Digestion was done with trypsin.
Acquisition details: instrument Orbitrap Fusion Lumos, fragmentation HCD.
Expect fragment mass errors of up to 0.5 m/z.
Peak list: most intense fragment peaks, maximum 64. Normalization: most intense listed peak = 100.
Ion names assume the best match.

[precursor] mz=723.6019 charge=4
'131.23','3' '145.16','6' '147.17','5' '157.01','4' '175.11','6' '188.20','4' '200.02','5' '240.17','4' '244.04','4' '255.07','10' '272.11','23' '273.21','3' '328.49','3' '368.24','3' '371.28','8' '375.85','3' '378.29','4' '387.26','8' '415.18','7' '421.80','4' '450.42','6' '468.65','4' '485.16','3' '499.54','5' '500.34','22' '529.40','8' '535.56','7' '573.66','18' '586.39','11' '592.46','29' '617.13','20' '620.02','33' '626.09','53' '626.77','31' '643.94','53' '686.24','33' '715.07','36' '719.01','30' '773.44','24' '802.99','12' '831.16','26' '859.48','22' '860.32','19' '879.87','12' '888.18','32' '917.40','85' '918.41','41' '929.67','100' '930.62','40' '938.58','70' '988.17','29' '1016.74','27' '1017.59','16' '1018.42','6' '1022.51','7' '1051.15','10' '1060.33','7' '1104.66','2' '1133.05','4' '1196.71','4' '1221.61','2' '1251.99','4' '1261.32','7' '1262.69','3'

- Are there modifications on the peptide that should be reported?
  No.

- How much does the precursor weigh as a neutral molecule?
  The calculation (m/z − 1.00728) × 4 returns 2890.378 Da.

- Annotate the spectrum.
  175.11 y1 +R
686.24 y6
773.44 y7 +S
387.26 y7++
917.40 y9 +GS
715.07 y22+++
375.85 b6++
626.77 b10++
831.16 b15++
859.48 b16++ +G
573.66 b16+++
888.18 b17++ +G
592.46 b17+++
938.58 b18++ +T
988.17 b19++ +V
1016.74 b20++ +G
1060.33 b21++ +S
157.01 y1-H2O
1104.66 b9-H2O
929.67 b18-H2O++
1051.15 b21-H2O++
244.04 a2
255.07 b2-NH3 or y2-NH3
272.11 y2 or b2
500.34 y4 or b4
719.01 p-H2O++++
918.41 y9 13C

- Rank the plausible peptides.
  DRVEHLRDTEPGPTGGGTVGSSGEEVPR
ID confidence: 99%
Other candidates: nothing close

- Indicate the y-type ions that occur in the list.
  y1, y6, y7, y9 and y22.

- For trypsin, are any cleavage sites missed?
  2 skipped, after R2 and R7.

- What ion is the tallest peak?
  Assignment for m/z 929.67: b18-H2O++, i.e. the first 18 residues (DRVEHLRDTEPGPTGGGT), charge 2+ after loss of water.